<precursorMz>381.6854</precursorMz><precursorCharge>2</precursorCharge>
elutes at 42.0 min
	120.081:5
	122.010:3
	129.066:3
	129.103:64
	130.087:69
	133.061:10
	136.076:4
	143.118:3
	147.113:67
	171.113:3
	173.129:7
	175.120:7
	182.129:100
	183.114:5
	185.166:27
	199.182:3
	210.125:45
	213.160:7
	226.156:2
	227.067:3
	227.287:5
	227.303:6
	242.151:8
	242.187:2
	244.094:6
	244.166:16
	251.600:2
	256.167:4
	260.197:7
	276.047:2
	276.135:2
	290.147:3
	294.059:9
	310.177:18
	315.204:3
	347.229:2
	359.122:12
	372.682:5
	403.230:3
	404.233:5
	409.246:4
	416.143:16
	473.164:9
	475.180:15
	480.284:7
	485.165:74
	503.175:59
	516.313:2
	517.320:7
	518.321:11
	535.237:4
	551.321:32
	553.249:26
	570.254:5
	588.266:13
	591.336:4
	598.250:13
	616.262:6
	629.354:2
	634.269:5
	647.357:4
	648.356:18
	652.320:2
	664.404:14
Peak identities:
147.11,y1
260.20,y2
347.23,y3
244.09,b2
359.12,b3
416.14,b4
503.18,b5
616.26,b6
129.10,y1-H2O
130.09,y1-NH3
242.19,y2-H2O
227.07,b2-NH3
485.17,b5-H2O
598.25,b6-H2O
475.18,a5
588.27,a6
372.68,p-H2O²⁺
Proposed sequence: NEDGSIK
Reliability: leaning, 80%
Lower-ranked matches: DANDSLK (doubtful, 5%)
The fragments do not clearly separate these candidates.

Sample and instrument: Material from Arabidopsis thaliana was analysed. Experimental condition: strain: Col-0; material: seedlings, 7-day-old; extract: streptavidin pull-down of biotinylated proteins, on-bead trypsin digest. The protease here was trypsin. Spectra were recorded on Orbitrap Exploris 480 using HCD fragmentation.